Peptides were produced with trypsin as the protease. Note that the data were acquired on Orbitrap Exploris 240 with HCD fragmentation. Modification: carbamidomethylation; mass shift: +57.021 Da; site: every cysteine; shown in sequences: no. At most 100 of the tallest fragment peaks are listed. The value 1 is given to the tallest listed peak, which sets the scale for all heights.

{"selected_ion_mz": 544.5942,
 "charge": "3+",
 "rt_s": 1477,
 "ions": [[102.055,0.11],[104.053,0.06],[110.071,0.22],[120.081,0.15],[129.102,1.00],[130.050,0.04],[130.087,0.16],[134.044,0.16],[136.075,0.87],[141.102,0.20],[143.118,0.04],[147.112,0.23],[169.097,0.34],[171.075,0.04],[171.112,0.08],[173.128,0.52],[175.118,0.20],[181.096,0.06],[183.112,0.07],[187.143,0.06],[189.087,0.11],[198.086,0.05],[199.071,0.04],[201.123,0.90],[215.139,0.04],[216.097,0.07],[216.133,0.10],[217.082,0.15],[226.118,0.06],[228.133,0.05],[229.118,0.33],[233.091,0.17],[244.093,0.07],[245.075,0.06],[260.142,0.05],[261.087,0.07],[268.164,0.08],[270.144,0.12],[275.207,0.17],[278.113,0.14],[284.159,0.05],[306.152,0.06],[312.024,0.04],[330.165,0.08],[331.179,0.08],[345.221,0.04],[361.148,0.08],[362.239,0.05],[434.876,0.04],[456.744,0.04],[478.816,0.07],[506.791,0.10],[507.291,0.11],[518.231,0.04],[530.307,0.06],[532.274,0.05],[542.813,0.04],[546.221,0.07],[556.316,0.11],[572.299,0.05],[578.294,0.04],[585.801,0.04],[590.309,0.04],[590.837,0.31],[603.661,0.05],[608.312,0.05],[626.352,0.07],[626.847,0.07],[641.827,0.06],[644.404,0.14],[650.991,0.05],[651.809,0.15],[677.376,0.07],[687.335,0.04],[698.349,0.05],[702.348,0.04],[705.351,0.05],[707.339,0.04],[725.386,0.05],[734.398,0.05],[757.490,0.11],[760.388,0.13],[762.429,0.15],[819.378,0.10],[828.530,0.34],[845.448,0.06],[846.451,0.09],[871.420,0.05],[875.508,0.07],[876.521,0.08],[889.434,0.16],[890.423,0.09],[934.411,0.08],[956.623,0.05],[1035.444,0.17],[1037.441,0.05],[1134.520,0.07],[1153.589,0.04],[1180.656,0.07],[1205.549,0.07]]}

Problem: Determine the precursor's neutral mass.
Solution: 1630.761 Da, found by subtracting 1.00728 from the m/z and multiplying the difference by 3.

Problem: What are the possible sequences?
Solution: DLTPAVTDNDEADKK (99%)

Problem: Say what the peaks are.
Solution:
| m/z | ion |
|---|---|
| 102.06 | imm E |
| 129.10 | y1-H2O |
| 130.09 | y1-NH3 |
| 147.11 | y1 |
| 201.12 | a2 |
| 229.12 | b2 |
| 268.16 | internal PAV |
| 270.14 | internal TPA |
| 275.21 | y2 |
| 330.17 | b3 |
| 434.88 | y12³⁺ |
| 518.23 | y9²⁺ |
| 572.30 | y5-H2O |
| 590.31 | y5 |
| 651.81 | y12²⁺ |
| 687.34 | y6-H2O |
| 819.38 | y7 |
| 934.41 | y8 |
| 1035.44 | y9 |
| 1134.52 | y10 |
| 1205.55 | y11 |